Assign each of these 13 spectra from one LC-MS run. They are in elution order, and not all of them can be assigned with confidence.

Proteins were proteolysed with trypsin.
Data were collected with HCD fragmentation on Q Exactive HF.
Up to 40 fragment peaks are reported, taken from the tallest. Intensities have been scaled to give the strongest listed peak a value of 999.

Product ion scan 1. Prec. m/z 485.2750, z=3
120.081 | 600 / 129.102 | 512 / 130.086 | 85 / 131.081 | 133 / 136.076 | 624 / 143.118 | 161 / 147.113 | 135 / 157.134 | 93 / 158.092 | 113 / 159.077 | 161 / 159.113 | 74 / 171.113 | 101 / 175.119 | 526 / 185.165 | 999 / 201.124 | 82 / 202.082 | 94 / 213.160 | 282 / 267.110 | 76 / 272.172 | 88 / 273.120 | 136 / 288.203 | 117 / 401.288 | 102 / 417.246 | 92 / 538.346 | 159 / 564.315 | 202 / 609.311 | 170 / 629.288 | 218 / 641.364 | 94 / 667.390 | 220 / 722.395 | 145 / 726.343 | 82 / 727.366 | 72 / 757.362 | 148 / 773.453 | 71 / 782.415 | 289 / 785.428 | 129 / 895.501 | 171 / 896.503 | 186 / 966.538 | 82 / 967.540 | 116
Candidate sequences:
1. IVASNALDEHLIR isolated at M+3 - 0.99
Modifications: none; Elemental formula: C63H107N19O20
Ions assigned:
| m/z | ion |
|---|---|
| 175.12 | y(1) |
| 288.20 | y(2) |
| 401.29 | y(3) |
| 538.35 | y(4) |
| 667.39 | y(5) |
| 782.42 | y(6) |
| 895.50 | y(7) |
| 966.54 | y(8) |
| 213.16 | b(2) |
| 158.09 | y(1)-17 |
| 185.17 | a(2) |
| 273.12 | internal-ASN |
| 896.50 | y(7) isotope |
| 967.54 | y(8) isotope |

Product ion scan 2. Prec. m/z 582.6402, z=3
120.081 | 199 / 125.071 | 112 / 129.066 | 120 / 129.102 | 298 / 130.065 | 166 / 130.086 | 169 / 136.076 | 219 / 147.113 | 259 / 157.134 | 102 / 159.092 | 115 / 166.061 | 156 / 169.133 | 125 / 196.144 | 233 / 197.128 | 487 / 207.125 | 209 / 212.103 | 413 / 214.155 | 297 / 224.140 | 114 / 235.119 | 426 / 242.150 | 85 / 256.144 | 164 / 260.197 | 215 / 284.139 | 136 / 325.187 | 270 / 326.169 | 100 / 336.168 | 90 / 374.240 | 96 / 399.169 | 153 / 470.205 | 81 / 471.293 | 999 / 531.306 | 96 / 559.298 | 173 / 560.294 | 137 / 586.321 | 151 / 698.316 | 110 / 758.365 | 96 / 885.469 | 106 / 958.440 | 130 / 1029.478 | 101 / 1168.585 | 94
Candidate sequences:
1. QLTPHPWDALDPNLK isolated at M+1 - 0.99
Modifications: none; Elemental formula: C80H121N21O23
Ions assigned:
| m/z | ion |
|---|---|
| 147.11 | y(1) |
| 260.20 | y(2) |
| 374.24 | y(3) |
| 471.29 | y(4) |
| 586.32 | y(5) |
| 885.47 | y(8) |
| 242.15 | b(2) |
| 129.10 | y(1)-18 |
| 130.09 | y(1)-17 |
| 224.14 | b(2)-18 |
| 325.19 | b(3)-18 |
| 326.17 | b(3)-17 |
| 559.30 | b(5)-18 |
| 958.44 | b(8)-17 |
| 1029.48 | b(9)-17 |
| 214.16 | a(2) |
| 207.13 | internal-PH-28 |
| 212.10 | internal-PN |
| 235.12 | internal-PH |
| 256.14 | internal-PW-28 |
| 284.14 | internal-PW |
| 336.17 | internal-TPH |
| 399.17 | internal-PWD |
| 470.21 | internal-PWDA |
| 698.32 | internal-PWDALD |
| 159.09 | imm(W) |

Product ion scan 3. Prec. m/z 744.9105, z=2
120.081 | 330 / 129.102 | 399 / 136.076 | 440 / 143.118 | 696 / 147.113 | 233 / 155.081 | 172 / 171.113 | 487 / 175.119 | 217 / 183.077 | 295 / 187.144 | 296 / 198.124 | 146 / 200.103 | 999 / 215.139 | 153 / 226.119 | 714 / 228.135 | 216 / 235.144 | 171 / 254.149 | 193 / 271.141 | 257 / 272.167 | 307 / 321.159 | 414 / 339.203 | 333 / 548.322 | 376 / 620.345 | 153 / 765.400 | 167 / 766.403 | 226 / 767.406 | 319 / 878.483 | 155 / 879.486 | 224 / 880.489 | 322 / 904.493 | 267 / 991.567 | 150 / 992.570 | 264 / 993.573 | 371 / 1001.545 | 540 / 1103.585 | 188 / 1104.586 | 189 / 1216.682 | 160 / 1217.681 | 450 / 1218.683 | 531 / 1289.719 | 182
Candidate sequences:
1. AQAPQLITDIYPR isolated at M+3 - 0.65
2. other - 0.35
Ions assigned:
| m/z | ion |
|---|---|
| 175.12 | y(1) |
| 548.32 | y(4) |
| 200.10 | b(2) |
| 271.14 | b(3) |
| 183.08 | b(2)-17 |
| 339.20 | internal-PQL |
| 136.08 | imm(Y) |

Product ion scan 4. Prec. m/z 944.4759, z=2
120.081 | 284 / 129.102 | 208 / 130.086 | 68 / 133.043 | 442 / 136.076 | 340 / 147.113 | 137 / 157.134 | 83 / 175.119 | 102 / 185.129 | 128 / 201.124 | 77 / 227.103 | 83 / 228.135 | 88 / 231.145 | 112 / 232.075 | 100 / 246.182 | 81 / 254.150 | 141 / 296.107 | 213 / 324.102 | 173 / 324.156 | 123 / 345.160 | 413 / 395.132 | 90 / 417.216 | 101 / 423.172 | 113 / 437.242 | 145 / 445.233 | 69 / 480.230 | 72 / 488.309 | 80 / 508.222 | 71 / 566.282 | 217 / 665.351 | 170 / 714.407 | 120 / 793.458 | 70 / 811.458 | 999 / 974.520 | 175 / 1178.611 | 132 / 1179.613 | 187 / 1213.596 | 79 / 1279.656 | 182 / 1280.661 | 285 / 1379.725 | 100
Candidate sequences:
1. LAC[Carbamidomethyl]YVTGFYPPEIEVK isolated at M+2 - 0.99
Modifications: carbamidomethylation on C3; Elemental formula: C89H132N18O25S
Ions assigned:
| m/z | ion |
|---|---|
| 147.11 | y(1) |
| 246.18 | y(2) |
| 488.31 | y(4) |
| 714.41 | y(6) |
| 811.46 | y(7) |
| 974.52 | y(8) |
| 1178.61 | y(10) |
| 1279.66 | y(11) |
| 185.13 | b(2) |
| 345.16 | b(3) |
| 508.22 | b(4) |
| 129.10 | y(1)-18 |
| 130.09 | y(1)-17 |
| 157.13 | a(2) |
| 480.23 | a(4) |
| 201.12 | internal-VT |
| 227.10 | internal-PE |
| 232.08 | internal-AC[Carbamidomethyl] |
| 296.11 | internal-C[Carbamidomethyl]Y-28 |
| 324.10 | internal-C[Carbamidomethyl]Y |
| 324.16 | internal-PPE |
| 423.17 | internal-C[Carbamidomethyl]YV |
| 437.24 | internal-PPEI |
| 566.28 | internal-PPEIE |
| 665.35 | internal-PPEIEV |
| 120.08 | imm(F) |
| 133.04 | imm(C(cam)) |
| 136.08 | imm(Y) |
| 1179.61 | y(10) isotope |
| 1280.66 | y(11) isotope |

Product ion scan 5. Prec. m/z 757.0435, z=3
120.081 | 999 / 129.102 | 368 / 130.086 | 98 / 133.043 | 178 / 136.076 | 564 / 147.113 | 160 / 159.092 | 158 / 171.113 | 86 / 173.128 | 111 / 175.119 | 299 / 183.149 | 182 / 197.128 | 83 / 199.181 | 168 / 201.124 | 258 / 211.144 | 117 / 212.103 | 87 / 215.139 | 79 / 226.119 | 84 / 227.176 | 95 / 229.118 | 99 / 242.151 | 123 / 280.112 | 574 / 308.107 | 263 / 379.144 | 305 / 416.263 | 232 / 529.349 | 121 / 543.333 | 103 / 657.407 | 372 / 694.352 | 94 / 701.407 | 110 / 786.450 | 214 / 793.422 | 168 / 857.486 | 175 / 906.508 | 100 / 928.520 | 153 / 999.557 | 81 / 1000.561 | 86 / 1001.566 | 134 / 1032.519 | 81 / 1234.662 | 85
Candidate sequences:
1. C[Carbamidomethyl]FAFLAGHESFAAAEGAIGIAR isolated at M+3 - 0.90
Modifications: carbamidomethylation on C1; Elemental formula: C102H152N28O29S
Ions assigned:
| m/z | ion |
|---|---|
| 175.12 | y(1) |
| 416.26 | y(4) |
| 529.35 | y(5) |
| 657.41 | y(7) |
| 786.45 | y(8) |
| 857.49 | y(9) |
| 928.52 | y(10) |
| 999.56 | y(11) |
| 308.11 | b(2) |
| 379.14 | b(3) |
| 133.04 | a(1) |
| 280.11 | a(2) |
| 171.11 | internal-IG |
| 242.15 | internal-LAG |
| 120.08 | imm(F) |
| 1000.56 | y(11) isotope |
| 1001.57 | y(11) 2nd isotope |

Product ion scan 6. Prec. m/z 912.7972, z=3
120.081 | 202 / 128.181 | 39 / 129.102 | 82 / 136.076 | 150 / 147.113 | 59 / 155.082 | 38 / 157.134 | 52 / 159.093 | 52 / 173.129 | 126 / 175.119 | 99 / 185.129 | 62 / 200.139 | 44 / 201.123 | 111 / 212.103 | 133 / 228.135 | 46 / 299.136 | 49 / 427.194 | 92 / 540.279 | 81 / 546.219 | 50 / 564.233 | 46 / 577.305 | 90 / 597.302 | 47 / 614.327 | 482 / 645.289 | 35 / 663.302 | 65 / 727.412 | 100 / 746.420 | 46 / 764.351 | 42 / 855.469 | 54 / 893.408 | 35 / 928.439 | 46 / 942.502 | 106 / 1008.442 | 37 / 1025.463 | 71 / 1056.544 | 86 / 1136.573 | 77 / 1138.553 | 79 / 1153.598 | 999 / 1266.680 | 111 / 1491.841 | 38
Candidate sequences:
1. SLESM[Oxidation]VTFNLGSSVIPNSQIPNVER isolated at M+2 - 0.99
Modifications: oxidation on M5; Elemental formula: C117H192N32O41S
Ions assigned:
| m/z | ion |
|---|---|
| 175.12 | y(1) |
| 614.33 | y(5) |
| 727.41 | y(6) |
| 855.47 | y(7) |
| 942.50 | y(8) |
| 1056.54 | y(9) |
| 1153.60 | y(10) |
| 577.31 | y(10)^2+ |
| 1266.68 | y(11) |
| 201.12 | b(2) |
| 564.23 | b(5) |
| 663.30 | b(6) |
| 764.35 | b(7) |
| 1025.46 | b(9) |
| 1138.55 | b(10) |
| 597.30 | y(5)-17 |
| 1136.57 | y(10)-17 |
| 546.22 | b(5)-18 |
| 645.29 | b(6)-18 |
| 893.41 | b(8)-18 |
| 1008.44 | b(9)-17 |
| 173.13 | a(2) |
| 200.14 | internal-NL-28 |
| 212.10 | internal-PN |
| 228.14 | internal-NL |
| 299.14 | internal-PNS |
| 427.19 | internal-PNSQ |
| 540.28 | internal-PNSQI |
| 120.08 | imm(F) |

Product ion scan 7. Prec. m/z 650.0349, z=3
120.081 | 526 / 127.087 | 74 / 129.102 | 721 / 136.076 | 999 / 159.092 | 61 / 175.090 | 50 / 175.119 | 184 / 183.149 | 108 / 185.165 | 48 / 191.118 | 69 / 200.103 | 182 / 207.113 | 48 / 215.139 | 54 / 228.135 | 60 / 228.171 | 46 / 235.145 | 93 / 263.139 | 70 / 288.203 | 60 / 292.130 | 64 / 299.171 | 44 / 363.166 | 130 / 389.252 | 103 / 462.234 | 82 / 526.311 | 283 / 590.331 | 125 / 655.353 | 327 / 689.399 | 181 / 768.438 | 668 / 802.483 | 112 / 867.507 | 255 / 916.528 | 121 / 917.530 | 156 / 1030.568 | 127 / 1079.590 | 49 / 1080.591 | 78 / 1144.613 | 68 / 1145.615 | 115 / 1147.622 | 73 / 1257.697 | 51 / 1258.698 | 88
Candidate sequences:
1. KVAQYVLNYVLEHTLR isolated at M+2 - 0.99
Modifications: none; Elemental formula: C90H144N24O24
Ions assigned:
| m/z | ion |
|---|---|
| 175.12 | y(1) |
| 288.20 | y(2) |
| 389.25 | y(3) |
| 526.31 | y(4) |
| 655.35 | y(5) |
| 768.44 | y(6) |
| 867.51 | y(7) |
| 1030.57 | y(8) |
| 1144.61 | y(9) |
| 1257.70 | y(10) |
| 228.17 | b(2) |
| 590.33 | b(5) |
| 689.40 | b(6) |
| 802.48 | b(7) |
| 916.53 | b(8) |
| 1079.59 | b(9) |
| 200.10 | internal-AQ |
| 215.14 | internal-TL |
| 228.14 | internal-LN |
| 235.15 | internal-YV-28 |
| 263.14 | internal-YV |
| 292.13 | internal-QY |
| 299.17 | internal-VAQ |
| 363.17 | internal-AQY |
| 462.23 | internal-VAQY |
| 136.08 | imm(Y) |
| 917.53 | b(8) isotope |
| 1080.59 | b(9) isotope |
| 1145.62 | y(9) isotope |
| 1258.70 | y(10) isotope |

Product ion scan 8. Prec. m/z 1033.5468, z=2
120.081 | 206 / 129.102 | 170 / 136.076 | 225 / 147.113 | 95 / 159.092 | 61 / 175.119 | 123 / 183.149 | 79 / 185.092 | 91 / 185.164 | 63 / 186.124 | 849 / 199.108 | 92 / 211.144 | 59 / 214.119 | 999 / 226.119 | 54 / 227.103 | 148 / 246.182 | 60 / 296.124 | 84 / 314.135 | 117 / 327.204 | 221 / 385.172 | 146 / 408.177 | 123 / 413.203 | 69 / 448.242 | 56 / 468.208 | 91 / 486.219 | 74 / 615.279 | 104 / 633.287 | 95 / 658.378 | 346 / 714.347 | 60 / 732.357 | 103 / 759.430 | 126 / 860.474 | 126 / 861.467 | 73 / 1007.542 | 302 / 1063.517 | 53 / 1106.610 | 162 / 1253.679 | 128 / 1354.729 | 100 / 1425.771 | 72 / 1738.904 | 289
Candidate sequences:
1. NVIPSEATFVFTTPLSDVK isolated at M+1 - 0.99
Modifications: none; Elemental formula: C95H149N21O30
Ions assigned:
| m/z | ion |
|---|---|
| 147.11 | y(1) |
| 246.18 | y(2) |
| 448.24 | y(4) |
| 658.38 | y(6) |
| 759.43 | y(7) |
| 860.47 | y(8) |
| 1007.54 | y(9) |
| 1106.61 | y(10) |
| 1253.68 | y(11) |
| 1354.73 | y(12) |
| 1425.77 | y(13) |
| 1738.90 | y(16) |
| 214.12 | b(2) |
| 327.20 | b(3) |
| 129.10 | y(1)-18 |
| 186.12 | a(2) |
| 183.15 | internal-IP-28 |
| 185.09 | internal-PS |
| 199.11 | internal-TP |
| 211.14 | internal-IP |
| 296.12 | internal-PSE-18 |
| 314.14 | internal-PSE |
| 385.17 | internal-PSEA |
| 413.20 | internal-PLSD |
| 486.22 | internal-PSEAT |
| 633.29 | internal-PSEATF |
| 120.08 | imm(F) |

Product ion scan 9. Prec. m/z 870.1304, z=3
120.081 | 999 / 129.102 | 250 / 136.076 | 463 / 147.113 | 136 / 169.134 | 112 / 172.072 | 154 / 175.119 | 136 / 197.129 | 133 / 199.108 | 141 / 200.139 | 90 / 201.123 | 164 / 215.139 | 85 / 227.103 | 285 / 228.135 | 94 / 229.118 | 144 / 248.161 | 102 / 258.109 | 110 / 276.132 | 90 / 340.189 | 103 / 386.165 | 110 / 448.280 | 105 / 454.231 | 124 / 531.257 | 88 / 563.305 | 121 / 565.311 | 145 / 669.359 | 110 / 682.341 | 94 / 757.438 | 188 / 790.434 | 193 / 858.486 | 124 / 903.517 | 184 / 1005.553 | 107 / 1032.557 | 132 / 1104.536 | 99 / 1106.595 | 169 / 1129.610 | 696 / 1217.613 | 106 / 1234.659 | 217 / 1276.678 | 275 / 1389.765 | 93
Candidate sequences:
1. GNYTLGIQEQIIFPEINIDSITK isolated at M+2 - 0.99
Modifications: none; Elemental formula: C118H188N28O38
Ions assigned:
| m/z | ion |
|---|---|
| 147.11 | y(1) |
| 248.16 | y(2) |
| 448.28 | y(4) |
| 563.31 | y(5) |
| 790.43 | y(7) |
| 903.52 | y(8) |
| 1032.56 | y(9) |
| 1129.61 | y(10) |
| 565.31 | y(10)^2+ |
| 1276.68 | y(11) |
| 1389.77 | y(12) |
| 172.07 | b(2) |
| 1104.54 | b(10) |
| 1217.61 | b(11) |
| 129.10 | y(1)-18 |
| 531.26 | b(5)-18 |
| 197.13 | internal-TL-18 |
| 199.11 | internal-PE-28 |
| 200.14 | internal-IN-28 |
| 201.12 | internal-SI |
| 215.14 | internal-TL |
| 227.10 | internal-PE |
| 228.14 | internal-IN |
| 229.12 | internal-ID |
| 258.11 | internal-QE |
| 340.19 | internal-PEI |
| 386.17 | internal-QEQ |
| 454.23 | internal-PEIN |
| 682.34 | internal-PEINID |
| 120.08 | imm(F) |
| 136.08 | imm(Y) |

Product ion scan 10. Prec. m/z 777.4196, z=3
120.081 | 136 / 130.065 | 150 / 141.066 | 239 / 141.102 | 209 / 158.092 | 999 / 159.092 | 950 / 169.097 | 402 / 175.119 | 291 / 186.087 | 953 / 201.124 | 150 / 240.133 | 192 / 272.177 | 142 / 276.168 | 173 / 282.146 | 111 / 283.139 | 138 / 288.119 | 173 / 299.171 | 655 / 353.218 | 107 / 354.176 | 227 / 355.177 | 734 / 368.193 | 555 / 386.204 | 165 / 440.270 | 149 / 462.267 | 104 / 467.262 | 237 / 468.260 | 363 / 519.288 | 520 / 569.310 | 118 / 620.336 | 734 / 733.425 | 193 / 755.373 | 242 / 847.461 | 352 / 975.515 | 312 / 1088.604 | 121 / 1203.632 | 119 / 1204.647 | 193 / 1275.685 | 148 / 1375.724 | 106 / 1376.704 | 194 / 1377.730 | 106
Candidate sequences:
1. NALSVPAWLTADIQNLTGSVTR isolated at M+3 - 0.99
Modifications: none; Elemental formula: C102H167N29O33
Ions assigned:
| m/z | ion |
|---|---|
| 175.12 | y(1) |
| 276.17 | y(2) |
| 462.27 | y(4) |
| 519.29 | y(5) |
| 620.34 | y(6) |
| 733.43 | y(7) |
| 847.46 | y(8) |
| 975.52 | y(9) |
| 1088.60 | y(10) |
| 1203.63 | y(11) |
| 1375.72 | y(13) |
| 186.09 | b(2) |
| 299.17 | b(3) |
| 386.20 | b(4) |
| 282.15 | b(3)-17 |
| 368.19 | b(4)-18 |
| 467.26 | b(5)-18 |
| 158.09 | a(2) |
| 141.10 | internal-PA-28 |
| 169.10 | internal-PA |
| 201.12 | internal-LS |
| 288.12 | internal-TAD |
| 355.18 | internal-PAW |
| 468.26 | internal-PAWL |
| 569.31 | internal-PAWLT |
| 159.09 | imm(W) |

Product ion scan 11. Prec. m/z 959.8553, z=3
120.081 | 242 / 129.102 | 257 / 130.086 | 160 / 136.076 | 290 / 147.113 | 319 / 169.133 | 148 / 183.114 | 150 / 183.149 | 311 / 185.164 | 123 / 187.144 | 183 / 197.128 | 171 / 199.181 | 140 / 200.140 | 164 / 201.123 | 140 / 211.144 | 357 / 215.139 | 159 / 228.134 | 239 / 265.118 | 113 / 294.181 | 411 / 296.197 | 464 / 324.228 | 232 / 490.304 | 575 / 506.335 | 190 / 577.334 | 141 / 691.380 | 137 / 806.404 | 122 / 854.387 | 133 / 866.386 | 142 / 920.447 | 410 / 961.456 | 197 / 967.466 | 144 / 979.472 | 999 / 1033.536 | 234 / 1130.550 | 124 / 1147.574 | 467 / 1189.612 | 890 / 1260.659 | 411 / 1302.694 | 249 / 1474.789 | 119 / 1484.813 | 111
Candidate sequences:
1. KGDVESYSLPIIVTIINLNDNSPVFK isolated at M+2 - 0.99
Modifications: none; Elemental formula: C131H211N31O41
Ions assigned:
| m/z | ion |
|---|---|
| 147.11 | y(1) |
| 294.18 | y(2) |
| 197.13 | y(3)^2+ |
| 490.30 | y(4) |
| 577.33 | y(5) |
| 691.38 | y(6) |
| 806.40 | y(7) |
| 920.45 | y(8) |
| 1033.54 | y(9) |
| 1147.57 | y(10) |
| 1260.66 | y(11) |
| 1474.79 | y(13) |
| 866.39 | b(8) |
| 979.47 | b(9) |
| 1189.61 | b(11) |
| 1302.69 | b(12) |
| 129.10 | y(1)-18 |
| 130.09 | y(1)-17 |
| 1130.55 | y(10)-17 |
| 961.46 | b(9)-18 |
| 1484.81 | b(14)-18 |
| 183.11 | internal-SL-18 |
| 183.15 | internal-LP-28 |
| 187.14 | internal-TI-28 |
| 200.14 | internal-IN-28 |
| 201.12 | internal-SL |
| 211.14 | internal-LP |
| 215.14 | internal-TI |
| 228.13 | internal-IN |
| 324.23 | internal-LPI |
| 120.08 | imm(F) |
| 136.08 | imm(Y) |

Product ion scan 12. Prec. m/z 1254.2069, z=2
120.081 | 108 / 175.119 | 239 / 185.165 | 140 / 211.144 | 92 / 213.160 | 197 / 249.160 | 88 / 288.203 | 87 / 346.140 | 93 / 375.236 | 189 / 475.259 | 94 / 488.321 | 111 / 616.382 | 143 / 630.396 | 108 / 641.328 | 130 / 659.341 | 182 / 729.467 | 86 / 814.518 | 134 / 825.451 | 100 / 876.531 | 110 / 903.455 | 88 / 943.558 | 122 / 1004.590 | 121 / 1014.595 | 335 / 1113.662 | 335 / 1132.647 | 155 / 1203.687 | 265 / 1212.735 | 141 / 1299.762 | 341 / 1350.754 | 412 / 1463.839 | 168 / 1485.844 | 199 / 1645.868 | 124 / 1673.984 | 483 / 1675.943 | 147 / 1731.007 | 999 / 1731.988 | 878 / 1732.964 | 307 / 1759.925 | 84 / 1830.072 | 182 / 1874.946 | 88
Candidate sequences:
1. VLFDTTVGPLLFAQQFLQLSIR isolated at M+1 - 0.99
Modifications: none; Elemental formula: C119H188N28O31
Ions assigned:
| m/z | ion |
|---|---|
| 175.12 | y(1) |
| 288.20 | y(2) |
| 375.24 | y(3) |
| 488.32 | y(4) |
| 616.38 | y(5) |
| 729.47 | y(6) |
| 876.53 | y(7) |
| 1004.59 | y(8) |
| 1132.65 | y(9) |
| 1203.69 | y(10) |
| 1350.75 | y(11) |
| 1463.84 | y(12) |
| 1673.98 | y(14) |
| 1731.01 | y(15) |
| 1830.07 | y(16) |
| 213.16 | b(2) |
| 475.26 | b(4) |
| 659.34 | b(6)-18 |
| 185.17 | a(2) |
| 211.14 | internal-PL |
| 120.08 | imm(F) |

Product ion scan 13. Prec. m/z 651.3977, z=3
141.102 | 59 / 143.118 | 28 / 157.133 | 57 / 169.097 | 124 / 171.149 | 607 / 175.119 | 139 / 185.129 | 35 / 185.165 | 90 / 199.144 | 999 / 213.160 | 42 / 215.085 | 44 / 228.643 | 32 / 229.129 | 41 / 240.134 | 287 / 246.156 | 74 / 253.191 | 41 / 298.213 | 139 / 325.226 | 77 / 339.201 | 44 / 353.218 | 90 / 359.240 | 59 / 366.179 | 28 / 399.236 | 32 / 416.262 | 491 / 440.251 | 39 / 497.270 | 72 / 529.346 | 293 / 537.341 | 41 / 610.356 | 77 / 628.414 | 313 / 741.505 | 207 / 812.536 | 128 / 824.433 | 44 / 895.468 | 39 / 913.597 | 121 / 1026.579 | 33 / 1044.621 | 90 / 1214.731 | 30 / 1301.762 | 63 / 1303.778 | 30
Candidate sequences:
1. VVVPAAISGIMTAIVLGLAR isolated at M+1 - 0.99
Modifications: none; Elemental formula: C89H159N23O23S
Ions assigned:
| m/z | ion |
|---|---|
| 175.12 | y(1) |
| 246.16 | y(2) |
| 359.24 | y(3) |
| 416.26 | y(4) |
| 529.35 | y(5) |
| 628.41 | y(6) |
| 741.51 | y(7) |
| 812.54 | y(8) |
| 1044.62 | y(10) |
| 1214.73 | y(12) |
| 1301.76 | y(13) |
| 199.14 | b(2) |
| 298.21 | b(3) |
| 537.34 | b(6) |
| 229.13 | y(2)-17 |
| 399.24 | y(4)-17 |
| 171.15 | a(2) |
| 141.10 | internal-PA-28 |
| 157.13 | internal-AI-28 |
| 169.10 | internal-PA |
| 185.13 | internal-AI |
| 185.17 | internal-IV-28 |
| 213.16 | internal-IV |
| 240.13 | internal-PAA |
| 339.20 | internal-VPAA |
| 353.22 | internal-PAAI |
| 440.25 | internal-PAAIS |
| 497.27 | internal-PAAISG |